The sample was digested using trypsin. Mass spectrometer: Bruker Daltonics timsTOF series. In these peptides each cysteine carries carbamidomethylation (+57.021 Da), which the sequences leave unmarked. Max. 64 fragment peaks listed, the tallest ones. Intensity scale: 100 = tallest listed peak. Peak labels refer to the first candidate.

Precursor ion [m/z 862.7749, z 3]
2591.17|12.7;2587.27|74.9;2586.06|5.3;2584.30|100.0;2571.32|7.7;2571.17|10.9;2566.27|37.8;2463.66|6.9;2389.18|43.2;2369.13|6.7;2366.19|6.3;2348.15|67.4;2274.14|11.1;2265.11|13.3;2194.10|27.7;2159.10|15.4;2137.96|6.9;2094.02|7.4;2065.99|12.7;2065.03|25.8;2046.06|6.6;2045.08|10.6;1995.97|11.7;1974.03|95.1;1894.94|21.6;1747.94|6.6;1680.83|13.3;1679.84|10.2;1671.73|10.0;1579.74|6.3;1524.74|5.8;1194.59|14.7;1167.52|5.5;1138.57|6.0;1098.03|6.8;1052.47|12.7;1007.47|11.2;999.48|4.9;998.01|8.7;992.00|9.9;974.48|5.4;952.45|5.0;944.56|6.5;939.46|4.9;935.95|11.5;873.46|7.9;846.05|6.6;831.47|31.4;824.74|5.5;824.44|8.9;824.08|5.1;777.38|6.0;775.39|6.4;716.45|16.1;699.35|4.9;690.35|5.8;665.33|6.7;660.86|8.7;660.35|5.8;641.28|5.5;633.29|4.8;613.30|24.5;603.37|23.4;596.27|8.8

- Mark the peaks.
  m/z 603.37: y5
m/z 716.45: y6
m/z 831.47: y7
m/z 944.56: y8
m/z 660.35: y11²⁺
m/z 824.44: y14²⁺
m/z 1974.03: y17
m/z 2045.08: y18
m/z 2159.10: y19
m/z 2274.14: y20
m/z 1194.59: y21²⁺
m/z 613.30: b6
m/z 939.46: b9
m/z 1138.57: b11
m/z 935.95: b17²⁺
m/z 596.27: b6-NH3
m/z 660.86: y11²⁺ M+1

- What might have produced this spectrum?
  * VVNDNAPQTAKEPDYLDIPAFLR, probability 0.99

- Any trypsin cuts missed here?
  Yes, 1; the enzyme did not cut after K11.

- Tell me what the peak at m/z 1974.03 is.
  The signal at m/z 1974.03 corresponds to y17, namely the last 17 residues (PQTAKEPDYLDIPAFLR), charge 1+.

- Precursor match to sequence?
  The calculated m/z equals 862.7781; accordingly, the error equals -3.7 ppm.

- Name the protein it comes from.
  Cell division protein FtsZ (ftsZ, P0A9A8, Escherichia coli), residues 357 to 379.